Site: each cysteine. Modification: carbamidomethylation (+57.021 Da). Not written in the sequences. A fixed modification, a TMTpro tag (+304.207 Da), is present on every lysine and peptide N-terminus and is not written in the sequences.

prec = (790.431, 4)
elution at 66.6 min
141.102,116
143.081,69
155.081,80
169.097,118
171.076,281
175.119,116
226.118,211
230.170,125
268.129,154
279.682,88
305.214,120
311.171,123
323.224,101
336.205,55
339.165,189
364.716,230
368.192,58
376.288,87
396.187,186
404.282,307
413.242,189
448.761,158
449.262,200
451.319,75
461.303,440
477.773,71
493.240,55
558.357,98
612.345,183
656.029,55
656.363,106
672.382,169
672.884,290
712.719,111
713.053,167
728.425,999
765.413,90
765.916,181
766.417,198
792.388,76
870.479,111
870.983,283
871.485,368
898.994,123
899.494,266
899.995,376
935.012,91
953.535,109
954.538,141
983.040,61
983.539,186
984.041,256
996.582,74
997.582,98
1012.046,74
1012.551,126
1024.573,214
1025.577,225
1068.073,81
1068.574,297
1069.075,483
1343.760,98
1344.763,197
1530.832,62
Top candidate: VGPP[Oxidation]GPAGAP[Oxidation]GPAGPLGEP[Oxidation]GKEGPP[Oxidation]GLR - 35%; or anything else - 65%
Peak identities: 175.119 is y1, 226.118 is int(GPA), 268.129 is int(GPP[Oxidation]), 305.214 is cleaved tag, 339.165 is int(P[Oxidation]GPA), 376.288 is a1, 396.187 is int(P[Oxidation]GPAG), 404.282 is b1, 461.303 is b2, 493.240 is int(PP[Oxidation]GPAG), 558.357 is b3, 612.345 is y6, 672.382 is y10++, 728.425 is b5, 765.413 is y12++, 870.479 is y14++, 898.994 is y15++, 953.535 is b8, 983.040 is y17++, 996.582 is a9, 1024.573 is b9, 1025.577 is b9 M+1, 1068.073 is y19++, 1343.760 is y10

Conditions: The sample was prepared from Homo sapiens. Proteolysis was carried out with trypsin. The instrument was Orbitrap Exploris 480, and the fragmentation method was HCD.